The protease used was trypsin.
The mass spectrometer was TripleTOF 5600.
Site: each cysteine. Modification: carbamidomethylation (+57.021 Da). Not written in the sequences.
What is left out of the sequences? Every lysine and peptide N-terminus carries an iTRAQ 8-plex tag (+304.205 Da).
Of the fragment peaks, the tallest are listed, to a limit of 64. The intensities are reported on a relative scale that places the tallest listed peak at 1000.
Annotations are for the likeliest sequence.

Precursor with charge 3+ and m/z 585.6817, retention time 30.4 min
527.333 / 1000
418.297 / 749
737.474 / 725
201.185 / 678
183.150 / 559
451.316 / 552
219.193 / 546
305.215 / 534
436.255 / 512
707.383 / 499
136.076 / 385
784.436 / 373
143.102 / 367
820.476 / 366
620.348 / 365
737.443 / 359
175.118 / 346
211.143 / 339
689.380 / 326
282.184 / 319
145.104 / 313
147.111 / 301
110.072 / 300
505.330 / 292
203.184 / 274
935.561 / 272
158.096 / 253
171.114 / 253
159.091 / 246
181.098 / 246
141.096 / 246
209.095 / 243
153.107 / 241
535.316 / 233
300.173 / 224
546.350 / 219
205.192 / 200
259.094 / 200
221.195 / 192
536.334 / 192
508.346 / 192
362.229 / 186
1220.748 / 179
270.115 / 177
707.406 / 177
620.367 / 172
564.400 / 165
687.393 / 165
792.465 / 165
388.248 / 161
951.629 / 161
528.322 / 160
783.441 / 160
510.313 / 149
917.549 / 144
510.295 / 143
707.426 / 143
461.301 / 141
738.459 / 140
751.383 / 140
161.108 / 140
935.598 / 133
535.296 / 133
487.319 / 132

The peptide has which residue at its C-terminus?
Arginine, i.e. R.

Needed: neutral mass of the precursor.
It comes to 1754.023 Da, via (m/z − 1.00728) × 3.

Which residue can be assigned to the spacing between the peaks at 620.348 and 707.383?
It works out to 87.035, which fits serine (S) (residue mass 87.032).

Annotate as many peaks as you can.
175.118 y1, 527.333 y5, 737.474 y7, 935.561 y9, 418.297 b1, 505.330 b2, 620.348 b3, 707.383 b4, 820.476 b5, 158.096 y1-NH3, 510.295 y5-NH3, 917.549 y9-H2O, 487.319 b2-H2O, 689.380 b4-H2O, 282.184 internal PIA, 305.215 whole tag

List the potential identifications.
LSN[+0.9840]SLPTPIPIAAR
How sure: confident

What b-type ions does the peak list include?
b1, b2, b3, b4 and b5.

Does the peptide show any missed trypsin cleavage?
Missed cleavages: none.